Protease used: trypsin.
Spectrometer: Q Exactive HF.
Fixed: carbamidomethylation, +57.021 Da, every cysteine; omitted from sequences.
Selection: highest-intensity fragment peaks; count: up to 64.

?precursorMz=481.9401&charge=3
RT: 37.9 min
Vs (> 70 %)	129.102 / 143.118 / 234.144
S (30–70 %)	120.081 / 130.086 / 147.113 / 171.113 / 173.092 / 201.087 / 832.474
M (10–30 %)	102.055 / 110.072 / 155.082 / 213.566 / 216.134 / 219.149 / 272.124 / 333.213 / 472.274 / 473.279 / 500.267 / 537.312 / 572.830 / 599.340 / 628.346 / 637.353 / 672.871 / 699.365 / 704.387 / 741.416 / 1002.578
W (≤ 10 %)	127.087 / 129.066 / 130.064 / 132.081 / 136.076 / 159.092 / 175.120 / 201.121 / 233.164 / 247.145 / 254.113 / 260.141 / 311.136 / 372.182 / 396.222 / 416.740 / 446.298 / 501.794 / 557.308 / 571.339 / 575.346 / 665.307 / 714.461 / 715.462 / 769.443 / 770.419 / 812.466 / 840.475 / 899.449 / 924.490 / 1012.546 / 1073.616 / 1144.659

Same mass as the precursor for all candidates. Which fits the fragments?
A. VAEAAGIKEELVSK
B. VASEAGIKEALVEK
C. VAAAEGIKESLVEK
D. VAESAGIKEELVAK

A - VAEAAGIKEELVSK.

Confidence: 0.99
Peaks accounted for: 102.055 (immonium E), 129.066 (int. AG), 129.102 (y1-H2O), 130.086 (y1-NH3), 143.118 (a2), 147.113 (y1), 171.113 (b2), 173.092 (int. AE-CO), 201.087 (int. AE), 216.134 (y2-H2O), 234.144 (y2), 254.113 (int. AEA-H2O), 272.124 (int. AEA), 333.213 (y3), 416.740 (y7²⁺), 446.298 (y4), 473.279 (y8²⁺), 500.267 (int. IKEE), 501.794 (y9²⁺), 537.312 (y10²⁺), 572.830 (y11²⁺), 575.346 (y5), 628.346 (y12-H2O²⁺), 637.353 (y12²⁺), 672.871 (y13²⁺), 704.387 (y6), 832.474 (y7), 1002.578 (y9), 1073.616 (y10), 1144.659 (y11)